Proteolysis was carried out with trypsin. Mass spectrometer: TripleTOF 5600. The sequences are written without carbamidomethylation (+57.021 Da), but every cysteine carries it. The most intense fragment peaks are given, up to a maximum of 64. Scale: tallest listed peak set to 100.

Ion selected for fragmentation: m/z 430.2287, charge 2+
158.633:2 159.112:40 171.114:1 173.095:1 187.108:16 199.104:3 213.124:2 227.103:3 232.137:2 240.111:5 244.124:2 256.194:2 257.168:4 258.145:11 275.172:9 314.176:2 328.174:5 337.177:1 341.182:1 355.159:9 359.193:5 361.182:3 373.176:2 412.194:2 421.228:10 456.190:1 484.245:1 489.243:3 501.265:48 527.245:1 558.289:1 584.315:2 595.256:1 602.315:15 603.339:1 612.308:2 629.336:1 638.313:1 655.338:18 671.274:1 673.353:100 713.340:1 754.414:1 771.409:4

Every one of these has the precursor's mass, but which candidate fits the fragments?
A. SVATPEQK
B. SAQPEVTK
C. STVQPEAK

The peptide is SVATPEQK (A). Count the b and y ions that match: 9 for A, 2 for B and 1 for C.

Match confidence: 0.99
Explained peaks:
159.11  a2
171.11  internal VA
187.11  b2
227.10  internal PE
258.15  b3
275.17  y2
328.17  y6-H2O²⁺
337.18  y6²⁺
341.18  b4-H2O
355.16  internal PEQ
359.19  b4
421.23  p-H2O²⁺
484.25  y4-NH3
501.27  y4
602.32  y5
655.34  y6-H2O
673.35  y6
713.34  b7
754.41  y7-H2O